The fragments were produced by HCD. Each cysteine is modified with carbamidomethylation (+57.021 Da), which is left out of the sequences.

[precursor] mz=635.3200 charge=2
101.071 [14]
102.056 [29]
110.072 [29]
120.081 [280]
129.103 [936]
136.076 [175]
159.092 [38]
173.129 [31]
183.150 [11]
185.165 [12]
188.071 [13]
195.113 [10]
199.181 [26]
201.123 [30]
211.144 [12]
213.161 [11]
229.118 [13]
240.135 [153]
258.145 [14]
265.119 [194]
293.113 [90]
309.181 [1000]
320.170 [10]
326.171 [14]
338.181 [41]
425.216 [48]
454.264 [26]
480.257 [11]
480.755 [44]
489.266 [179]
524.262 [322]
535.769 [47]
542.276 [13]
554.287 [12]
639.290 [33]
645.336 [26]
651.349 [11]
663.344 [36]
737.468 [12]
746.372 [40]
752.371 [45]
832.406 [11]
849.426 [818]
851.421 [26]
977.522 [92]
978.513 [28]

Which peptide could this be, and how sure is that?
  YEKPLDYRW - high

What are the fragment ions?
- 102.056: imm. E
- 136.076: imm. Y
- 159.092: imm. W
- 183.150: internal PL-CO
- 201.123: internal LD-CO
- 211.144: internal PL
- 229.118: internal LD
- 240.135: internal EK-H2O
- 258.145: internal EK
- 265.119: a2
- 293.113: b2
- 320.170: internal YR
- 326.171: internal PLD
- 425.216: y6++
- 454.264: internal KPLD
- 480.257: y7-H2O++
- 480.755: y7-NH3++
- 489.266: y7++
- 524.262: y3
- 639.290: y4
- 645.336: internal PLDYR
- 746.372: b6
- 752.371: y5
- 832.406: y6-NH3
- 849.426: y6
- 977.522: y7

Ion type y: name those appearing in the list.
y3, y4, y5, y6 and y7.

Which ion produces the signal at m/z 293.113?
m/z 293.113 = b2; the first 2 residues (YE), charge 1+.